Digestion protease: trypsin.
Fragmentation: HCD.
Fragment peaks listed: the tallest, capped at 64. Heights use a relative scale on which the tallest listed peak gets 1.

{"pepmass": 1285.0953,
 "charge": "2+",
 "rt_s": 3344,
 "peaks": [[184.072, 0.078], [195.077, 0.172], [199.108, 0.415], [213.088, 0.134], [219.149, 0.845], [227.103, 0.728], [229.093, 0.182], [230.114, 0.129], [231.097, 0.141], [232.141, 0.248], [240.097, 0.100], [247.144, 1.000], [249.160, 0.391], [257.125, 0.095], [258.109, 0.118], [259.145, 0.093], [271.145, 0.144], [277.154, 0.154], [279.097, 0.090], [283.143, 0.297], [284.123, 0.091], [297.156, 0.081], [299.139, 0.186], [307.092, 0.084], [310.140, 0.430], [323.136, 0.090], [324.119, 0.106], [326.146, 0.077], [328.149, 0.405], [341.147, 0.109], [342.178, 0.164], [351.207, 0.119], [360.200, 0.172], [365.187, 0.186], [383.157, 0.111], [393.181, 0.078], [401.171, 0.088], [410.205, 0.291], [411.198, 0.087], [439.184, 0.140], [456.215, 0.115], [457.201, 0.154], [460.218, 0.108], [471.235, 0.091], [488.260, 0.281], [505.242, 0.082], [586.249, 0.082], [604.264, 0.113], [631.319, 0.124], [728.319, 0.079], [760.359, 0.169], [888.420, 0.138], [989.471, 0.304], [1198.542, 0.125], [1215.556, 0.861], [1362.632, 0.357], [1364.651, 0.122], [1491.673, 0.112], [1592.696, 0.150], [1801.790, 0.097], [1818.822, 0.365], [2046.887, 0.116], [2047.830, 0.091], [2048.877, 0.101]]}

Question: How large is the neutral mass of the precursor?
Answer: Mass (neutral) 2568.176 Da, computed as (m/z − 1.00728) × 2.

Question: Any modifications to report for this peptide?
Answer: Yes, it has methylation on E18.

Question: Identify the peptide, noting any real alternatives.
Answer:
#1 VFYLGGNPETEFPETQEE(me)QQGR	0.90

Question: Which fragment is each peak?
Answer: y2 = 232.141 | y3 = 360.200 | y4 = 488.260 | y5 = 631.319 | y6 = 760.359 | y7 = 888.420 | y8 = 989.471 | y10 = 1215.556 | y11 = 1362.632 | y12 = 1491.673 | y13 = 1592.696 | y15 = 1818.822 | y18 = 2046.887 | b2 = 247.144 | b3 = 410.205 | y4-NH3 = 471.235 | y10-NH3 = 1198.542 | y15-NH3 = 1801.790 | a2 = 219.149 | int PE-CO = 199.108 | int ET-H2O = 213.088 | int PE = 227.103 | int GGN = 229.093 | int TQ = 230.114 | int ET = 231.097 | int QE-H2O = 240.097 | int YL-CO = 249.160 | int QQ = 257.125 | int QE = 258.109 | int YL = 277.154 | int PET-H2O = 310.140 | int NPE-H2O = 323.136 | int GGNP = 326.146 | int PET = 328.149 | int NPE = 341.147 | int LGGN = 342.178 | int PETEF = 604.264

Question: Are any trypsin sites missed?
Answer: No.

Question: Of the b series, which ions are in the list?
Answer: b2 and b3.

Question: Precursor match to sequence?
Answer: Using the theoretical m/z of 1285.0957, one obtains an error of -0.3 ppm.

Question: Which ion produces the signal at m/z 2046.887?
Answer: At m/z 2046.887: y18, corresponding to the last 18 residues (GGNPETEFPETQEEQQGR), charge 1+.